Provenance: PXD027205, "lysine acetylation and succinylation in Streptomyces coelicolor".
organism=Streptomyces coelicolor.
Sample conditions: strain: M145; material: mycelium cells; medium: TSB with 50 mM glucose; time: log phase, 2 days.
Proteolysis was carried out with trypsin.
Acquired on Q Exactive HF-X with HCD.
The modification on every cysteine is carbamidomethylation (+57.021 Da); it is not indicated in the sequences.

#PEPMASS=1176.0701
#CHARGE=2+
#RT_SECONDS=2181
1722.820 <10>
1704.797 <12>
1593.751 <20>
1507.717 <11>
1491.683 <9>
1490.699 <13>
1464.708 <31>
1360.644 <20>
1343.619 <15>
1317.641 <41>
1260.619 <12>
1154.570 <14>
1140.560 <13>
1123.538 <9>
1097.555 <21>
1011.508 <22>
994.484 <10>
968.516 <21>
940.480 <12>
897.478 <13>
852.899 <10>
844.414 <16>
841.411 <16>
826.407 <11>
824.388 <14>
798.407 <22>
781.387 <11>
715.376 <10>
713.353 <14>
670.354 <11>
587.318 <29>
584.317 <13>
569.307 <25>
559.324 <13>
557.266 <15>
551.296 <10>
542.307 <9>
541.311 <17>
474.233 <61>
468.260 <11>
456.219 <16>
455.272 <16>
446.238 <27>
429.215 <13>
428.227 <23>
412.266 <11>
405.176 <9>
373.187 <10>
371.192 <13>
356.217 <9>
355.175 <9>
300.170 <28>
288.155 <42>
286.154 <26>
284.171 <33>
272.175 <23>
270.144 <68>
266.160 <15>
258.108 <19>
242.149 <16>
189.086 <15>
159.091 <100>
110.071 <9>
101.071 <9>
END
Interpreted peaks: 284.17 (y2 +HK), 455.27 (y3 +K[+43.0058]), 584.32 (y4 +E), 713.35 (y5 +E), 841.41 (y6 +Q), 940.48 (y7 +V), 1011.51 (y8 +A), 1140.56 (y9 +E), 1360.64 (y11 +GY), 1507.72 (y12 +F), 189.09 (b2 +TS), 288.16 (b3 +V), 474.23 (b4 +W), 587.32 (b5 +L), 715.38 (b6 +Q), 844.41 (b7 +E), 266.16 (y2-H2O), 824.39 (y6-NH3), 994.48 (y8-NH3), 1123.54 (y9-NH3), 1343.62 (y11-NH3), 1490.70 (y12-NH3), 270.14 (b3-H2O), 456.22 (b4-H2O), 569.31 (b5-H2O), 826.41 (b7-H2O), 446.24 (a4), 559.32 (a5), 242.15 (int. LQ), 258.11 (int. QE), 272.18 (int. WL-CO), 286.15 (int. VW), 300.17 (int. WL), 355.18 (int. SVW-H2O), 371.19 (int. LQE), 373.19 (int. SVW), 405.18 (int. QEF), 428.23 (int. WLQ), 557.27 (int. WLQE), 101.07 (imm(Q)), 110.07 (imm(H)), 159.09 (imm(W))
Likeliest peptide: TSVWLQEFGYEAVQEEK[+43.0058]HK, tentative
Precursor neutral mass: 2350.126 Da